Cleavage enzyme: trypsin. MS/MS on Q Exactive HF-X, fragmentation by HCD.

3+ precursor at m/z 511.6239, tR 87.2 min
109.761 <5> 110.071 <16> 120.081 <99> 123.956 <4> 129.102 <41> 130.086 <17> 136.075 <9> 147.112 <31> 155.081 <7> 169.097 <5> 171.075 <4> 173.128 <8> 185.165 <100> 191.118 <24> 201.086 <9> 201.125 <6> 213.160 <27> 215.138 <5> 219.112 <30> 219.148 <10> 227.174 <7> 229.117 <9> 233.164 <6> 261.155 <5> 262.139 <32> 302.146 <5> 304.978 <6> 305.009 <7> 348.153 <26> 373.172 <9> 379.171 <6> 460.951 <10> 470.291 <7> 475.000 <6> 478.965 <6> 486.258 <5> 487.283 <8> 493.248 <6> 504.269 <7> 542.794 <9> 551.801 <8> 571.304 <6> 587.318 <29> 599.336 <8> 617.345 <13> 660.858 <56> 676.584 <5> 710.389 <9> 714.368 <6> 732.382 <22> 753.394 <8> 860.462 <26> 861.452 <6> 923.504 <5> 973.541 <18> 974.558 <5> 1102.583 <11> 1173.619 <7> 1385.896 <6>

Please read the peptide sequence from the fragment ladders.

Given a precursor m/z of 511.6239 and a charge of 3+, the neutral mass equals 1531.850 Da.

Start at 19.018 (water plus a proton) and follow the y series from the C-terminus:
y1 147.112: +128.094 = K
y2 262.139: +115.027 = D
y4 504.269: +242.130 = a mass that would fit E + L/I, or K + N
y5 617.345: +113.076 = L/I
y6 732.382: +115.037 = D
y7 860.462: +128.080 = K
y8 973.541: +113.079 = L/I
y9 1102.583: +129.042 = E
y10 1173.619: +71.036 = A
The whole peptide (MH+) lies 359.24 above the last y ion, matching unidentified residues

Reading, N- to C-terminus: (359.24 Da)AELKDL(242.130 Da)DK (unresolved stretches are given as masses). L = Leu or Ile.

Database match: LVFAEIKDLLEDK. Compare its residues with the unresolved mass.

359.24: LVF, 359.221 by calculation
242.130: LE, 242.127 by calculation
Peptide mass: 1531.850 Da (calculated).

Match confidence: 0.99
Fragment matches: 147.112 -> y1, 262.139 -> y2, 504.269 -> y4, 617.345 -> y5, 732.382 -> y6, 860.462 -> y7, 973.541 -> y8, 487.283 -> y8^2+, 1102.583 -> y9, 551.801 -> y9^2+, 1173.619 -> y10, 587.318 -> y10^2+, 660.858 -> y11^2+, 710.389 -> y12^2+, 213.160 -> b2, 129.102 -> y1-18, 130.086 -> y1-17, 373.172 -> y3-18, 486.258 -> y4-18, 599.336 -> y5-18, 714.368 -> y6-18, 542.794 -> y9-18^2+, 185.165 -> a2, 191.118 -> int FA-28, 201.086 -> int AE, 201.125 -> int DL-28, 219.112 -> int FA, 227.174 -> int LL, 229.117 -> int DL, 348.153 -> int FAE, 120.081 -> imm. F